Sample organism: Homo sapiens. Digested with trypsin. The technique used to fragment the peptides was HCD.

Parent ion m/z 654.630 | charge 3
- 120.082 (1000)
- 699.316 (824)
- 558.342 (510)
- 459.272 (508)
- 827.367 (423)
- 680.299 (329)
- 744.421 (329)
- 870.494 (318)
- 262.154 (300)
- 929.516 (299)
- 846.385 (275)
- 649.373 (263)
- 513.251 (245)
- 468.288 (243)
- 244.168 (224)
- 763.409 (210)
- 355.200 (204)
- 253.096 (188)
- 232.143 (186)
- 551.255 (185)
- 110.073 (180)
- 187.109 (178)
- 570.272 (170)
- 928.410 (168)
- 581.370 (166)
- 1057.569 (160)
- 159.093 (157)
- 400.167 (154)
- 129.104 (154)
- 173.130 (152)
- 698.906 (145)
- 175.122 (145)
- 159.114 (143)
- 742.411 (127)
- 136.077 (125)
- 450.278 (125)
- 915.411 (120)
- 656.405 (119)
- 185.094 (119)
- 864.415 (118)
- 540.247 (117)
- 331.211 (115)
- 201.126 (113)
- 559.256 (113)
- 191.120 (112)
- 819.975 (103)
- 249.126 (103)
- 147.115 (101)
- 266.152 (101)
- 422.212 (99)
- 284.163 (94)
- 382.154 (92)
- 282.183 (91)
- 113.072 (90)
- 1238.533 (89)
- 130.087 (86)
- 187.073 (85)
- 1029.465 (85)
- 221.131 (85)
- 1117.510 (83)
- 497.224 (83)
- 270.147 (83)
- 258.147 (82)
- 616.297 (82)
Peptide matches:
  HDFIGEFSTTFEEM[Oxidation]QK, probability 0.99
Modifications: oxidation on M14; Calculated mass: 1960.8513 Da; Bonds covered: 13 of 15; From protein: Copine-7 (CPNE7, Q9UBL6)
Identified fragments:
immonium H 110.073
immonium F 120.082
y1-H2O+ 129.104
y1-NH3+ 130.087
y1+ 147.115
int. GE 187.073
int. TF-CO 221.131
int. TF 249.126
b2+ 253.096
y2-NH3+ 258.147
b3-H2O+ 382.154
b3+ 400.167
y3+ 422.212
b4+ 513.251
y4+ 551.255
b10-H2O++ 559.256
b5+ 570.272
y5-CH4SO+ 616.297
y5+ 680.299
b6+ 699.316
y6+ 827.367
b7+ 846.385
y7-CH4SO+ 864.415
b8-H2O+ 915.411
y7+ 928.410
y8+ 1029.465
b10-H2O+ 1117.510